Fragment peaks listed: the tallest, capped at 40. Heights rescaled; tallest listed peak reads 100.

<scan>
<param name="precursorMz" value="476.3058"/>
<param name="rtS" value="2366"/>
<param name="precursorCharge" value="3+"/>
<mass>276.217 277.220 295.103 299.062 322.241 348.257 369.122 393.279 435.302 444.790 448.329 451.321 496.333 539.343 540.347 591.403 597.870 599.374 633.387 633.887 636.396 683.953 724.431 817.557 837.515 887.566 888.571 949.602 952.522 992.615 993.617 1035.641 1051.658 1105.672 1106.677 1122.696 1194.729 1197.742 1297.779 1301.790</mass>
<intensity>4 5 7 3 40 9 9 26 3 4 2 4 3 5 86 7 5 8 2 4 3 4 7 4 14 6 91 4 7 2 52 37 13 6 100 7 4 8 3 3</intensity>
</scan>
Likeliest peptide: [TMTpro]-AFSPLRK[TMTpro]
Probability: 0.99
Also possible: -
Explained intensity: 61%
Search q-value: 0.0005
Species: Homo sapiens
Order taken from the database: none
Interpreted peaks: a1 = 348.257, c1 = 393.279, z1 = 435.302, z5^2 = 444.790, y1 = 451.321, c2-H = 539.343, c2 = 540.347, z2 = 591.403, c4 = 724.431, y4 = 817.557, c5 = 837.515, y5-NH3 = 887.566, z5 = 888.571, c6-H = 992.615, c6 = 993.617, z6 = 1035.641, y6 = 1051.658

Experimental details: The sample under study is from Homo sapiens. Glycoproteomic profiling of human aortic valve leaflets to study extracellular matrix and proteoglycan (hyalectan) remodeling in calcific aortic valve disease. Control valves from transplant donors were compared with noncalcified and calcified regions of diseased valves, multiplexed by TMTpro labelling with a pooled reference channel. Recorded for this sample: material: aortic valve leaflet; extract: guanidine HCl extract, glycopeptide enriched (HILIC-Z); multiplexed groups: control valve, noncalcified and calcified regions of diseased valve, pooled reference. The proteins were cleaved with trypsin. How were the spectra acquired? On Orbitrap Ascend, using EThcD.